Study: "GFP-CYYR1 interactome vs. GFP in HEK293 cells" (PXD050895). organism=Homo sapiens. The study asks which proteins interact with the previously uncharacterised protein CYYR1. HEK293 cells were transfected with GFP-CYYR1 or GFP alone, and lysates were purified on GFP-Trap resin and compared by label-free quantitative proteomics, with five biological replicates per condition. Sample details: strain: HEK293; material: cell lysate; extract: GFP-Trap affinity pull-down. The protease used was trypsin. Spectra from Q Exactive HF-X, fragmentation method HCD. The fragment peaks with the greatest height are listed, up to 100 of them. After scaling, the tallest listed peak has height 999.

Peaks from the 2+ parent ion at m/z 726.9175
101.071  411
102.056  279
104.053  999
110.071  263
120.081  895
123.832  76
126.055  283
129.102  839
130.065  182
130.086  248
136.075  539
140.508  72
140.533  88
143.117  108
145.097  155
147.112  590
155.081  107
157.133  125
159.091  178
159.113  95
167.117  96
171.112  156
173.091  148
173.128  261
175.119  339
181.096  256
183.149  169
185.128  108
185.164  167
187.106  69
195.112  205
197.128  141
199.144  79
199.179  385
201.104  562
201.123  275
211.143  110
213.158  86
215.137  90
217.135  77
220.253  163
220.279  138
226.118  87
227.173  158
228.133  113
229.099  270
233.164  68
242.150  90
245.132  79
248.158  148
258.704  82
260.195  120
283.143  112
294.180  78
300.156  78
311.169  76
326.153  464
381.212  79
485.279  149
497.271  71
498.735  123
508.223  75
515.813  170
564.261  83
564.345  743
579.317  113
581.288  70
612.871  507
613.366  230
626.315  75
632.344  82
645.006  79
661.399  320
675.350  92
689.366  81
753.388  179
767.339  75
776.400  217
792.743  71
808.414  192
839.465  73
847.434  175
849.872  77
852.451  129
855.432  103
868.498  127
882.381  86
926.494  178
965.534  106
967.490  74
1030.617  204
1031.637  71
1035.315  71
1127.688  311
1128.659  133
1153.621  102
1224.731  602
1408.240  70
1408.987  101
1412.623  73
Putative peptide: MPPPPGFSAVVLLK (0.90)
Mods: none; Chemical formula: C70H113N15O16S; Precursor mass error: -0.4 ppm; Share of listed intensity explained: 40%; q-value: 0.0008; Source protein: E3 ubiquitin-protein ligase ZNF598 (ZNF598, Q86UK7); Position in protein: 680-693; Taxon: Homo sapiens; Observed mass: 1451.820 Da
Peaks accounted for:
imm M: 104.05
imm F: 120.08
y1-H2O: 129.10
y11^2: 564.35
y12: 1224.73
y1: 147.11
a2: 201.10
y12^2: 612.87
b3: 326.15
y13^2: 661.40
y11: 1127.69
b2: 229.10
y1-NH3: 130.09
y10: 1030.62
y10^2: 515.81
y2: 260.20